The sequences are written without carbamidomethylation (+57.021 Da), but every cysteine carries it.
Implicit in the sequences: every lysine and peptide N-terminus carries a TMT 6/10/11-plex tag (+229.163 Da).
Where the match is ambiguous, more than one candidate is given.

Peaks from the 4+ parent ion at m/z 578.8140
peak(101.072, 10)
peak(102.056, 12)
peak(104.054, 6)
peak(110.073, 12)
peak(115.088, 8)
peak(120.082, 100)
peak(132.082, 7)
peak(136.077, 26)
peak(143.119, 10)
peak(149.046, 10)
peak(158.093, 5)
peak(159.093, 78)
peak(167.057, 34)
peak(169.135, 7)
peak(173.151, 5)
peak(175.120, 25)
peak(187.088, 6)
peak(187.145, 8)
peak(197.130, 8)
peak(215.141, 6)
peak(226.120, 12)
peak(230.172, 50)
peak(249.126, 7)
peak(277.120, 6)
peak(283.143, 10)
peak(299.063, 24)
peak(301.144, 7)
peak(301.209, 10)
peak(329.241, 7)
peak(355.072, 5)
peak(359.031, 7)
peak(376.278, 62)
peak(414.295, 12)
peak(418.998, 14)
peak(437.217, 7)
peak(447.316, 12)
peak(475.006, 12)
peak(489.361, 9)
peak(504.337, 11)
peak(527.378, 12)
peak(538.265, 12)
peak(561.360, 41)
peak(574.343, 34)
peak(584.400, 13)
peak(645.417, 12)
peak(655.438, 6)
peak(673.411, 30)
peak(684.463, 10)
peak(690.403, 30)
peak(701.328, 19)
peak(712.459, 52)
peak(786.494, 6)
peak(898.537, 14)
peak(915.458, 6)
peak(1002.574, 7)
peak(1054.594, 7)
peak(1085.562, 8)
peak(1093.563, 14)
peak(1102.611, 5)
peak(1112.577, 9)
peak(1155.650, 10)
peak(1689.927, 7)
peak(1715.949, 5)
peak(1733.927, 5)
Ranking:
1. VTSGVLTDPQGLTLYTFDR	secure, 99%
Modifications: only the fixed ones
Elemental formula: C101[13C]4H167N24[15N]O33
Calculated mass: 2311.2263 Da
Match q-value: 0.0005
Measured neutral mass: 2311.227 Da
Assigned peaks:
peak(101.072, 10) immonium Q
peak(102.056, 12) unknown
peak(104.054, 6) unknown
peak(110.073, 12) unknown
peak(115.088, 8) unknown
peak(120.082, 100) immonium F
peak(132.082, 7) unknown
peak(136.077, 26) immonium Y
peak(143.119, 10) unknown
peak(149.046, 10) unknown
peak(158.093, 5) y1-NH3
peak(159.093, 78) unknown
peak(167.057, 34) unknown
peak(169.135, 7) unknown
peak(173.151, 5) unknown
peak(175.120, 25) y1
peak(187.088, 6) unknown
peak(187.145, 8) unknown
peak(197.130, 8) unknown
peak(215.141, 6) unknown
peak(226.120, 12) unknown
peak(230.172, 50) tag ion
peak(249.126, 7) unknown
peak(277.120, 6) unknown
peak(283.143, 10) internal PQG
peak(299.063, 24) unknown
peak(301.144, 7) unknown
peak(301.209, 10) unknown
peak(329.241, 7) b1
peak(355.072, 5) unknown
peak(359.031, 7) unknown
peak(376.278, 62) unknown
peak(414.295, 12) unknown
peak(418.998, 14) unknown
peak(437.217, 7) y3
peak(447.316, 12) unknown
peak(475.006, 12) unknown
peak(489.361, 9) unknown
peak(504.337, 11) unknown
peak(527.378, 12) unknown
peak(538.265, 12) y4
peak(561.360, 41) unknown
peak(574.343, 34) b4
peak(584.400, 13) unknown
peak(645.417, 12) a5
peak(655.438, 6) unknown
peak(673.411, 30) b5
peak(684.463, 10) unknown
peak(690.403, 30) unknown
peak(701.328, 19) y5
peak(712.459, 52) unknown
peak(786.494, 6) b6
peak(898.537, 14) unknown
peak(915.458, 6) y7
peak(1002.574, 7) b8
peak(1054.594, 7) unknown
peak(1085.562, 8) y9
peak(1093.563, 14) unknown
peak(1102.611, 5) unknown
peak(1112.577, 9) unknown
peak(1155.650, 10) unknown
peak(1689.927, 7) unknown
peak(1715.949, 5) unknown
peak(1733.927, 5) unknown

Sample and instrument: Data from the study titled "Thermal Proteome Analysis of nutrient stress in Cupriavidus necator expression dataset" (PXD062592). Sample organism: Cupriavidus necator H16. Protease for the digest: trypsin. Analysis was carried out on Q Exactive. Where isotope peaks gave a fragment's charge, it was converted to its singly charged m/z.